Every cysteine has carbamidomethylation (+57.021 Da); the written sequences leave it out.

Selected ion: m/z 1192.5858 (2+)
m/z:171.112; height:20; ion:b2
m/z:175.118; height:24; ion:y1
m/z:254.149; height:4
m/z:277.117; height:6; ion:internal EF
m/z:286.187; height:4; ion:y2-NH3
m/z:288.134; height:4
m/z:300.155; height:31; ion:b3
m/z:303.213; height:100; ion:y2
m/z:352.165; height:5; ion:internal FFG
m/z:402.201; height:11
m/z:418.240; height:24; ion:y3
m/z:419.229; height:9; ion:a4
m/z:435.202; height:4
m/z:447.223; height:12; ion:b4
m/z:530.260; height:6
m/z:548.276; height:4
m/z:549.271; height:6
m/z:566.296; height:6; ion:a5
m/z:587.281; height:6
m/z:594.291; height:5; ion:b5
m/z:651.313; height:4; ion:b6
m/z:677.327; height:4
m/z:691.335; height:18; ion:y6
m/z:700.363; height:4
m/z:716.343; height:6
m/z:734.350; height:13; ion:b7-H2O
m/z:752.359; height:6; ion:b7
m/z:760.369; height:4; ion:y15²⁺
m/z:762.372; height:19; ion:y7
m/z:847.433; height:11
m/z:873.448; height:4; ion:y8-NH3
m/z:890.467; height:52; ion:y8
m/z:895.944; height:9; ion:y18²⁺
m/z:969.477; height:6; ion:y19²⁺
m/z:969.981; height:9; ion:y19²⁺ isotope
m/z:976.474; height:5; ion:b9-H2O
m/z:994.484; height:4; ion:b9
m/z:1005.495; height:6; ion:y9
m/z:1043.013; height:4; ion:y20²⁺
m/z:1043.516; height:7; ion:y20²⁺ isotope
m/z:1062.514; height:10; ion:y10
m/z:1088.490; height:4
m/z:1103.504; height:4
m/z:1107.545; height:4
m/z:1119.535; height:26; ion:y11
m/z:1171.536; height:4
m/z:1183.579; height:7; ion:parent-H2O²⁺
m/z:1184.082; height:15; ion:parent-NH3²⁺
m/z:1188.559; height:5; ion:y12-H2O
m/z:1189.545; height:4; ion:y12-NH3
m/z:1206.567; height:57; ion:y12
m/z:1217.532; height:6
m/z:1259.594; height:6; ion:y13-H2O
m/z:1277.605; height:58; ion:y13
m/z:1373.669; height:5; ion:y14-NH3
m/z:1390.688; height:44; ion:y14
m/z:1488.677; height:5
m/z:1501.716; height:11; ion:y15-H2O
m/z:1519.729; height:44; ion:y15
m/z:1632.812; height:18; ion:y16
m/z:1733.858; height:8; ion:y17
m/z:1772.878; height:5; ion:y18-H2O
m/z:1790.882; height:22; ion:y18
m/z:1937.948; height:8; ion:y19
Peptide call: GLEFFGTIELASGGDKAGTDDKR
Match probability: 99%
PTMs: none
Chemical formula: C103H162N28O37
Theoretical neutral mass: 2383.1656 Da
Error: -3.6 ppm
Intensity explained: 89%
Bonds covered: 19 of 22
Source protein: Porin (Fjoh_1779, A5FJ03)
Measured neutral mass: 2383.157 Da
Order not fixed by the main ion series: G1-L2, G18-D20

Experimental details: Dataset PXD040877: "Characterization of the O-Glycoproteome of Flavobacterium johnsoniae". The sample was taken from Flavobacterium johnsoniae UW101. Protein cleavage by trypsin. The peptides were measured on Orbitrap Fusion Lumos.